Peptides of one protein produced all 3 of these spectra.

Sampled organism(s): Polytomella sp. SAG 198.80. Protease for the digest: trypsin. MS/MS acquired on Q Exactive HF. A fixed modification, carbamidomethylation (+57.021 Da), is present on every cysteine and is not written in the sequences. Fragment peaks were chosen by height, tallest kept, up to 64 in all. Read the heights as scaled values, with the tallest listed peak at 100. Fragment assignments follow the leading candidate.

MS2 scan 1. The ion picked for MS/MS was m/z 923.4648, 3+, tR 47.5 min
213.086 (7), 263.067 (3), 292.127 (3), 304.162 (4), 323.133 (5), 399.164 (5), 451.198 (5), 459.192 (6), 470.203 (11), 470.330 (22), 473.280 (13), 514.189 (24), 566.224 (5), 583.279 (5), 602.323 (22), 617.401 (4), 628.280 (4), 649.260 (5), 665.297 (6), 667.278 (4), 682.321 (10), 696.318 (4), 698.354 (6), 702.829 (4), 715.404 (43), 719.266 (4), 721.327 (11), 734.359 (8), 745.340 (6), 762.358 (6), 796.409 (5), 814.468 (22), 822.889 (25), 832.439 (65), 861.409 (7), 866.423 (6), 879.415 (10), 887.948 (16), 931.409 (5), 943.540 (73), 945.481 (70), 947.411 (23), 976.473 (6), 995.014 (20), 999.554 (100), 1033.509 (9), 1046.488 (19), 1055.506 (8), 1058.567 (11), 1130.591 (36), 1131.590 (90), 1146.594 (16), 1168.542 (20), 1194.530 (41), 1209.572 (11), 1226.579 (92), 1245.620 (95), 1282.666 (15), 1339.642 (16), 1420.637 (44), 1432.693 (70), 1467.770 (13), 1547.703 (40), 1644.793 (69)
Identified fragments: 470.330 y4 | 617.401 y5 | 943.540 y9 | 1058.567 y10 | 1282.666 y12 | 1467.770 y15 | 832.439 y17^2 | 945.481 y19^2 | 995.014 y20^2 | 304.162 b3 | 451.198 b4 | 566.224 b5 | 667.278 b6 | 879.415 b8 | 976.473 b9 | 887.948 y18-18^2 | 649.260 b6-18 | 762.358 b7-18 | 861.409 b8-18
Shortlist:
- FGVM[+15.9949]DTIVPEPVGGAHSDPASAFPLIK, probability 0.99
Probably co-isolated: VTPDWDMGQVLEGQLR/2 at m/z 922.45, with 473.280 y4 | 602.323 y5 | 715.404 y6 | 814.468 y7 | 999.554 y9 | 1130.591 y10 | 1245.620 y11

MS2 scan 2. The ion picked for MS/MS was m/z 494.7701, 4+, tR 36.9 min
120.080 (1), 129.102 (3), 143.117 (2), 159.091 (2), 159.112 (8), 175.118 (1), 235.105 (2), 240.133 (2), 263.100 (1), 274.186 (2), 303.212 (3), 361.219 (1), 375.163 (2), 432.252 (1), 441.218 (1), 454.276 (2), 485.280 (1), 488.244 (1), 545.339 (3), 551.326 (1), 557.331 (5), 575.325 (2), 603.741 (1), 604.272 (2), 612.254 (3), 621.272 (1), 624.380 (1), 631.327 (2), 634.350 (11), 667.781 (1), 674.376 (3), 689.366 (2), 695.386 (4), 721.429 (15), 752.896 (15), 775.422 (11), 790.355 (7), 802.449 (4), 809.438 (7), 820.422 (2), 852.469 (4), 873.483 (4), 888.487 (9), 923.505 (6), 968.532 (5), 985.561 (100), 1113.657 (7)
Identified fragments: 175.118 y1 | 303.212 y2 | 432.252 y3 | 545.339 y4 | 674.376 y5 | 775.422 y6 | 985.561 y8 | 1113.657 y9 | 557.331 y9^2 | 695.386 y11^2 | 752.896 y12^2 | 809.438 y13^2 | 968.532 y8-17 | 240.133 b3-18 | 159.112 a2 | 235.105 internal DF-28 | 263.100 internal DF | 120.080 immonium F
Shortlist:
- SVATLDFEKPLTELEKR, probability 0.99

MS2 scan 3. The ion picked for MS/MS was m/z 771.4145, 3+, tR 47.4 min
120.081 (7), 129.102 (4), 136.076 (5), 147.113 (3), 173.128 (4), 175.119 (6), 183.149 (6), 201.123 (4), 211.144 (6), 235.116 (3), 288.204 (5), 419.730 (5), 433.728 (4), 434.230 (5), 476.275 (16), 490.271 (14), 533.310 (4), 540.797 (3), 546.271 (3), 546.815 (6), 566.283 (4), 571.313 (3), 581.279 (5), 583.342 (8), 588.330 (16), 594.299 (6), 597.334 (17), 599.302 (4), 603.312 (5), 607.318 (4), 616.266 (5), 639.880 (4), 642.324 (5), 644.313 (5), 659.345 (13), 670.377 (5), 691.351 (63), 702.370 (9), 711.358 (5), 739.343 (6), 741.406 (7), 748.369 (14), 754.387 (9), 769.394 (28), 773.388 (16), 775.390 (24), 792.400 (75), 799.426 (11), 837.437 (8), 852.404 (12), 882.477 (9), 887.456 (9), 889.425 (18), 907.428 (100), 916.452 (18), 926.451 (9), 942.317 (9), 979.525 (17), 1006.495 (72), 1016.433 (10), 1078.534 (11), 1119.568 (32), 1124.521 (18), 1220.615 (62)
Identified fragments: 175.119 y1 | 594.299 y6 | 691.351 y7 | 792.400 y8 | 907.428 y9 | 1006.495 y10 | 1119.568 y11 | 1220.615 y12 | 599.302 b5 | 769.394 b7 | 433.728 b8^2 | 979.525 b9 | 490.271 b9^2 | 546.815 b10^2 | 597.334 b11^2 | 889.425 y9-18 | 581.279 b5-18 | 588.330 b11-18^2 | 741.406 a7 | 183.149 internal LP-28 | 211.144 internal LP | 120.081 immonium F | 136.076 immonium Y
Shortlist:
- HADKFGLPIITLVDTPGAYAGR, probability 0.99

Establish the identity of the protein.
acetyl-CoA carboxytransferase (PPAR00522_LOCUS15319, A0A7S0YKQ0, Polytomella parva).

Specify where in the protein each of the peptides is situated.
SVATLDFEKPLTELEKR (82-98), HADKFGLPIITLVDTPGAYAGR (226-247), FGVMDTIVPEPVGGAHSDPASAFPLIK (338-364).

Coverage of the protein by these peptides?
They account for 66 of the protein's 410 residues (16%).